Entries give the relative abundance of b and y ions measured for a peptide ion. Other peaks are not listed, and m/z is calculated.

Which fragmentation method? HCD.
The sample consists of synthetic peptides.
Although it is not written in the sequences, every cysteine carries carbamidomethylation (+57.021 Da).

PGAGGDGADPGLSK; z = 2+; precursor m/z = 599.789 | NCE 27
147.113 | 4% y1
155.081 | 10% b2
226.119 | 10% b3
234.145 | 11% y2
283.140 | 4% b4
340.162 | 2% b5
347.229 | 1% y3
455.188 | 15% b6
501.303 | 100% y5
522.751 | 2% y12++
551.262 | 2% y13++
583.247 | 2% b8
616.330 | 3% y6
687.367 | 1% y7
698.274 | 74% b9
744.389 | 13% y8
852.348 | 3% b11
859.416 | 5% y9
916.437 | 4% y10
965.432 | 5% b12
973.458 | 10% y11
1044.496 | 6% y12
1052.464 | 2% b13
1101.517 | 9% y13

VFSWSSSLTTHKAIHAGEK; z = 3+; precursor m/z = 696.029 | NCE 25
147.113 | 1% y1
247.144 | 18% b2
334.176 | 5% b3
404.214 | 1% y4
541.273 | 2% y5
653.367 | 2% y12++
696.883 | 3% y13++
725.394 | 2% y7
740.399 | 10% y14++
783.915 | 30% y15++
853.489 | 2% y8
876.955 | 21% y16++
877.455 | 13% b16++
920.471 | 100% y17++
990.548 | 2% y9
994.005 | 15% y18++
995.483 | 1% b9

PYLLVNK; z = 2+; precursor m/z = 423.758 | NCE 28
147.113 | 18% y1
261.123 | 56% b2
261.156 | 38% y2
360.224 | 27% y3
374.207 | 37% b3
473.308 | 34% y4
487.292 | 20% b4
586.392 | 100% y5
700.403 | 1% b6
749.456 | 77% y6

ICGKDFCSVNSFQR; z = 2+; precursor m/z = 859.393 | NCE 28
175.119 | 18% y1
274.122 | 46% b2
303.178 | 10% y2
331.143 | 11% b3
450.246 | 11% y3
459.238 | 11% b4
537.278 | 18% y4
574.265 | 30% b5
651.321 | 33% y5
694.325 | 21% y11++
721.334 | 20% b6
722.836 | 66% y12++
750.389 | 14% y6
802.851 | 100% y13++
837.421 | 44% y7
881.364 | 11% b7
997.452 | 52% y8
1067.465 | 7% b9
1144.520 | 51% y9
1181.508 | 4% b10
1259.547 | 84% y10
1387.642 | 6% y11
1444.664 | 44% y12
1543.667 | 3% b13

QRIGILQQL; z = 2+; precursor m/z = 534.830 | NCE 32
132.102 | 14% y1
228.140 | 1% b4++
260.160 | 21% y2
284.682 | 4% b5++
285.167 | 12% b2
341.224 | 9% b6++
388.219 | 3% y3
398.251 | 5% b3
405.253 | 12% b7++
455.272 | 14% b4
469.283 | 7% b8++
501.303 | 1% y4
568.357 | 87% b5
681.441 | 100% b6
784.493 | 1% y7
809.499 | 86% b7
937.558 | 10% b8
940.594 | 1% y8

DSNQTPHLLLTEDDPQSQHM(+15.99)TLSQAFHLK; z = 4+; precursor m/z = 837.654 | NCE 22
203.066 | 11% b2
445.168 | 11% b4
447.209 | 9% b8++
503.751 | 20% b9++
546.215 | 13% b5
560.293 | 36% b10++
590.298 | 51% y15+++
610.817 | 24% b11++
628.640 | 8% y16+++
732.852 | 12% b13++
743.680 | 49% y19+++
772.388 | 13% y13++
781.374 | 40% y20+++
790.365 | 29% b14++
830.452 | 11% y7
884.944 | 100% y15++
934.801 | 85% y24+++
942.457 | 37% y16++
968.483 | 67% y25+++
999.971 | 71% y17++
1006.495 | 45% b9
1011.170 | 11% y26+++
1049.184 | 26% y27+++
1064.492 | 48% y18++
1115.016 | 77% y19++
1119.579 | 26% b10
1171.558 | 25% y20++

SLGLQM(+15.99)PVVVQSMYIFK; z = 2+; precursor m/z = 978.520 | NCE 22
147.113 | 5% y1
258.145 | 6% b3
294.181 | 9% y2
371.229 | 6% b4
407.265 | 6% y3
499.287 | 12% b5
570.329 | 8% y4
646.323 | 46% b6
729.380 | 6% y12++
788.401 | 10% y6
793.409 | 21% y13++
842.444 | 12% b8
849.952 | 8% y14++
878.462 | 28% y15++
916.460 | 17% y7
941.512 | 11% b9
1015.528 | 21% y8
1040.581 | 11% b10
1114.597 | 16% y9
1168.639 | 4% b11
1213.665 | 5% y10
1310.718 | 100% y11
1457.753 | 34% y12
1585.812 | 9% y13
1662.859 | 5% b15

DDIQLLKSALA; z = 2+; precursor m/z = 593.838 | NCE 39
203.139 | 46% y2
231.061 | 100% b2
344.145 | 42% b3
472.204 | 43% b4
489.303 | 60% y5
585.288 | 50% b5
602.387 | 34% y6
698.372 | 22% b6
715.471 | 24% y7
843.530 | 7% y8
913.499 | 18% b8
984.536 | 9% b9

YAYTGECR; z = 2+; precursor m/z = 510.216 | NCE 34
175.119 | 9% y1
235.108 | 56% b2
261.110 | 1% y4++
311.634 | 2% y5++
335.150 | 31% y2
393.166 | 3% y6++
398.171 | 4% b3
464.192 | 5% y3
499.219 | 1% b4
521.214 | 61% y4
622.261 | 82% y5
785.325 | 100% y6
856.362 | 38% y7